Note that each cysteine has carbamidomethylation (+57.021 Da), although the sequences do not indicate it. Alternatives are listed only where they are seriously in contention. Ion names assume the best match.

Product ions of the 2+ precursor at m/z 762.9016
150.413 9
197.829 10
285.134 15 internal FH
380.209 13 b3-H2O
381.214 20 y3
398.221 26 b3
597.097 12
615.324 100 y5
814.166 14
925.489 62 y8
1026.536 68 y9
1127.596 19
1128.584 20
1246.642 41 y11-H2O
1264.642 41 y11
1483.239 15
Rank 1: LFHTTPNVPHYAK, probability 0.99
Calculated mass: 1523.7885 Da
Precursor mass error: +0.1 ppm
Share of listed intensity explained: 80%
Neutral mass: 1523.789 Da

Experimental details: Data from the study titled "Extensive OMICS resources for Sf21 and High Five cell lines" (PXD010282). Species in the dataset: Spodoptera frugiperda and Trichoplusia ni. Proteolytic enzyme: trypsin. Processing: isotope clusters collapsed and converted to charge 1; other peaks left as measured.